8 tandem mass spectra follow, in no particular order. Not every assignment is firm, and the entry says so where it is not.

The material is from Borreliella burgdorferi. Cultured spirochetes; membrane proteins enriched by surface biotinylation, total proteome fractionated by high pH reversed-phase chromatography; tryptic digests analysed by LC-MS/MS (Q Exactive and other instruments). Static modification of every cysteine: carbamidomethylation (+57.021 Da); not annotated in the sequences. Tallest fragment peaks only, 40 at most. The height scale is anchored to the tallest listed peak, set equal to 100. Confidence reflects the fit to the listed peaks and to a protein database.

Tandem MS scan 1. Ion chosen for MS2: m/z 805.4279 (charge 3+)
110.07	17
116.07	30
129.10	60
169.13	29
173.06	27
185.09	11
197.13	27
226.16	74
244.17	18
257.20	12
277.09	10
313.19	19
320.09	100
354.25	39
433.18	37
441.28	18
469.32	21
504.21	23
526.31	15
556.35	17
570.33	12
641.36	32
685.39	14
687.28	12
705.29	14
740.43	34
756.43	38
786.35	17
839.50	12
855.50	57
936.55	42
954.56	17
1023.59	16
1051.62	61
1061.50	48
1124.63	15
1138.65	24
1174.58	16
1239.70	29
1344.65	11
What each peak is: nothing assigned
Top hit: not identified

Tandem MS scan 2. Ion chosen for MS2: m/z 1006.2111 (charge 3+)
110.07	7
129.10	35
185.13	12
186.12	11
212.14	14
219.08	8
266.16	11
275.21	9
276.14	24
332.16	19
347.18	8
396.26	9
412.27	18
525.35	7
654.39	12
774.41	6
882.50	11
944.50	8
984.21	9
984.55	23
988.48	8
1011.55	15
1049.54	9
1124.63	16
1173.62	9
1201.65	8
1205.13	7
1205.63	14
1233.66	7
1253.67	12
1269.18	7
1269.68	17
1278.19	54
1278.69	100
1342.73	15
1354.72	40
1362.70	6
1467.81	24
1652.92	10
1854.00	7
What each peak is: 275.21 y(2), 412.27 y(3), 525.35 y(4), 654.39 y(5), 882.50 y(7), 1011.55 y(8), 1124.63 y(9), 1253.67 y(10), 1354.72 y(11), 1467.81 y(12), 1652.92 y(14), 1278.19 y(22) 2+, 185.13 b(2), 332.16 b(3), 1049.54 b(9), 1233.66 b(11), 1362.70 b(12), 774.41 b(14) 2+, 129.10 y(1)-H2O, 1269.18 y(22)-H2O 2+, 1269.68 y(22)-NH3 2+, 396.26 b(4)-CH4SO, 984.21 precursor-CH4SO 3+, 186.12 int GK, 219.08 int AM[Oxidation], 266.16 int HK, 276.14 int M[Oxidation]K, 347.18 int AM[Oxidation]K, 110.07 imm. H, 984.55 precursor-CH4SO 3+ isotope, 1278.69 y(22) 2+ isotope
Top hit: IAM[Oxidation]KPLSEYLAEGKITELELDEIHKK selected as M+2
ID confidence: 99%
PTMs: oxidation on M3
Chemical formula: C135H224N32O43S

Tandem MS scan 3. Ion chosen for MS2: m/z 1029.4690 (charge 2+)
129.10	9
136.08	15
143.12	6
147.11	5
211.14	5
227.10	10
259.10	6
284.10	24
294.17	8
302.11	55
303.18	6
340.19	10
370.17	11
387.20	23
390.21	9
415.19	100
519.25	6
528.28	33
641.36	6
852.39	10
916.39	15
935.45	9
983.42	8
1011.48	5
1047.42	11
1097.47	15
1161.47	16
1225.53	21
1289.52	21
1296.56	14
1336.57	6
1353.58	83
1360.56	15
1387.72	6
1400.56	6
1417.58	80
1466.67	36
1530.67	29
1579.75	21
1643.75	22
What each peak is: 303.18 y(3), 390.21 y(4), 519.25 y(5), 916.39 y(8), 1047.42 y(9), 1161.47 y(10), 1289.52 y(11), 1360.56 y(12), 1417.58 y(13), 1530.67 y(14), 1643.75 y(15), 852.39 y(8)-CH4SO, 983.42 y(9)-CH4SO, 1097.47 y(10)-CH4SO, 1225.53 y(11)-CH4SO, 1296.56 y(12)-CH4SO, 1353.58 y(13)-CH4SO, 1400.56 y(13)-NH3, 1466.67 y(14)-CH4SO, 1579.75 y(15)-CH4SO, 136.08 imm. Y
Top hit: [Acetyl]-GSN[Deamidated]ILLGAQNMSYM[Oxidation]ESGAR
ID confidence: 98%
PTMs: acetylation on the N-terminus, deamidation on N3 and oxidation on M14
Chemical formula: C84H136N24O32S2

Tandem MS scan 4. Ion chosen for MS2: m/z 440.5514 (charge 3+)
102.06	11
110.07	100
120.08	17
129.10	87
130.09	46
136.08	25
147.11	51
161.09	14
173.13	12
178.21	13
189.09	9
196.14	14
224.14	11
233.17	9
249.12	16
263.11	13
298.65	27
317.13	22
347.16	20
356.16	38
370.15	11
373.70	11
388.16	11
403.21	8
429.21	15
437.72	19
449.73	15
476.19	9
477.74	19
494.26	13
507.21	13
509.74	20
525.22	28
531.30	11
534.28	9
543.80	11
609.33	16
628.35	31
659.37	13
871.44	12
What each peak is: nothing assigned
Top hit: unknown

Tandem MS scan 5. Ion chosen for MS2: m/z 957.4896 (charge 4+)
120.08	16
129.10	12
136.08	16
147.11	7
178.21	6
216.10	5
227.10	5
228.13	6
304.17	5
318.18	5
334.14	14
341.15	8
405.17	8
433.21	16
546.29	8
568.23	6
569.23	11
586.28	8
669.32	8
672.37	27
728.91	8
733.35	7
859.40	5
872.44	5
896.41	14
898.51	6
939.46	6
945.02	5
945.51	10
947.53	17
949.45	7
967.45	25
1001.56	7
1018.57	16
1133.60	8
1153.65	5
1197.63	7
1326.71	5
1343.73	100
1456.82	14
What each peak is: nothing assigned
Top hit: not identified

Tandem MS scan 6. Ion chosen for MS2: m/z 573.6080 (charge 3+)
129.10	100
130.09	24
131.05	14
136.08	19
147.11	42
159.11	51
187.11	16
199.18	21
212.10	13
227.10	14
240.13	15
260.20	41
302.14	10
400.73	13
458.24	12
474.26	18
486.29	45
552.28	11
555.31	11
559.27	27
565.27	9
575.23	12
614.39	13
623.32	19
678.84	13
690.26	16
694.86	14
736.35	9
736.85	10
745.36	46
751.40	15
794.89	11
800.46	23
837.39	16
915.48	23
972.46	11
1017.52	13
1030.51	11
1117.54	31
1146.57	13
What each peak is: 147.11 y(1), 260.20 y(2), 486.29 y(4), 614.39 y(5), 800.46 y(7), 400.73 y(7) 2+, 915.48 y(8), 458.24 y(8) 2+, 1030.51 y(9), 1117.54 y(10), 559.27 y(10) 2+, 623.32 y(11) 2+, 745.36 y(13) 2+, 794.89 y(14) 2+, 129.10 y(1)-H2O, 130.09 y(1)-NH3, 678.84 y(12)-H2O 2+, 736.35 y(13)-H2O 2+, 227.10 int PE, 736.85 y(13)-H2O 2+ isotope
Top hit: [Acetyl]-SVDEKSDN[Deamidated]GEKPEIK selected as M+1
ID confidence: 99%
PTMs: acetylation on the N-terminus and deamidation on N8
Chemical formula: C71H116N18O31

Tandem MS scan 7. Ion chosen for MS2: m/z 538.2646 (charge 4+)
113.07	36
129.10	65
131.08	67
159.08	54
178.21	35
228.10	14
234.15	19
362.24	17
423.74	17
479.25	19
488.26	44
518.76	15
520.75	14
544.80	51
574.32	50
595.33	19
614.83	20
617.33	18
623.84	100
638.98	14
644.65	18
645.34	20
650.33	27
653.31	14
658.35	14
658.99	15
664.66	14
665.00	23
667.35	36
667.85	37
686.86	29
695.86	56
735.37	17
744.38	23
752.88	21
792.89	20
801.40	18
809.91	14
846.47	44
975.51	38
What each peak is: 234.15 y(2), 362.24 y(3), 574.32 y(5), 846.47 y(8), 423.74 y(8) 2+, 975.51 y(9), 488.26 y(9) 2+, 544.80 y(10) 2+, 595.33 y(11) 2+, 623.84 y(12) 2+, 667.35 y(13) 2+, 695.86 y(14) 2+, 752.88 y(15) 2+, 809.91 y(16) 2+, 650.33 y(19) 3+, 129.10 y(1)-H2O, 479.25 y(9)-H2O 2+, 614.83 y(12)-H2O 2+, 658.35 y(13)-H2O 2+, 686.86 y(14)-H2O 2+, 744.38 y(15)-NH3 2+, 801.40 y(16)-NH3 2+, 131.08 int GT-CO, 159.08 int GT, 667.85 y(13) 2+ isotope
Top hit: [Acetyl]-GTSDKNNGSGTLEGSKPDKSK selected as M+1
ID confidence: 98%
PTMs: acetylation on the N-terminus
Chemical formula: C86H145N27O37

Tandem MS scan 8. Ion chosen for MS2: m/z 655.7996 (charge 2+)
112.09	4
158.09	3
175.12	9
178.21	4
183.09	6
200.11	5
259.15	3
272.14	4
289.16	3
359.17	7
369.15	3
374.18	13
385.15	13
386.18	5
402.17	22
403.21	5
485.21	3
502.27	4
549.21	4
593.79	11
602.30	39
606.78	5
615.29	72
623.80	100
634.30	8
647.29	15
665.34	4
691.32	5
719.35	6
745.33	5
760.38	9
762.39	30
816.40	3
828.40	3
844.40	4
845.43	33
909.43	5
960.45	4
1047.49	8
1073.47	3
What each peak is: nothing assigned
Top hit: not identified